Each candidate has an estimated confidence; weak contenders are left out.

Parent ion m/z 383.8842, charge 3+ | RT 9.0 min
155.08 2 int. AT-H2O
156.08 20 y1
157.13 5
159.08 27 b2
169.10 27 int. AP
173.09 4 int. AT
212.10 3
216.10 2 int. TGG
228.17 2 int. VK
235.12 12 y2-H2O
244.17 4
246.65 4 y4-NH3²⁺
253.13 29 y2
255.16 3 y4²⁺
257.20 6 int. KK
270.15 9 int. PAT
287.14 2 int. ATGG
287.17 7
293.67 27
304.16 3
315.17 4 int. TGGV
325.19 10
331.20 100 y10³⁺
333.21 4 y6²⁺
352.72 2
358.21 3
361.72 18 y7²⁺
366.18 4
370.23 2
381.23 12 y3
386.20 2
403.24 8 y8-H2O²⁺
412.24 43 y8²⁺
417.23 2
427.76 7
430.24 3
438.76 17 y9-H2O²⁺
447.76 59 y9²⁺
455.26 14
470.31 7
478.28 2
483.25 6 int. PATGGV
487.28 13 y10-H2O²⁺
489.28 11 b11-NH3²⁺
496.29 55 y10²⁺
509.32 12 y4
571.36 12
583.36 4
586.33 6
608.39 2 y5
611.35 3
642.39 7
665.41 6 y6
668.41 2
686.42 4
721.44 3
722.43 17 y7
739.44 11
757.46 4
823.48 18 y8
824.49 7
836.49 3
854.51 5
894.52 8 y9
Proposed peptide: SAPATGGVKKPH 99%
Modifications: none; Error: +0.5 ppm; Explained intensity: 76%; Cleavages seen: 10 of 11; Measured neutral mass: 1148.631 Da; Cleavage: one end was not made by the enzyme; Residues whose order the peaks leave open: S1-A2

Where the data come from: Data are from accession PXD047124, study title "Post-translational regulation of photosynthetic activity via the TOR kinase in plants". The sample was prepared from Nicotiana benthamiana. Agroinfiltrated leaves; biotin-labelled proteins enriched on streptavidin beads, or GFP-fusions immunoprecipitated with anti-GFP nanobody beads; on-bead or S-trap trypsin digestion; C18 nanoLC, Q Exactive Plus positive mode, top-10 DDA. Sample conditions: material: leaf; treatment: vehicle (DMSO). Protease used: trypsin. Peptides were fragmented with HCD.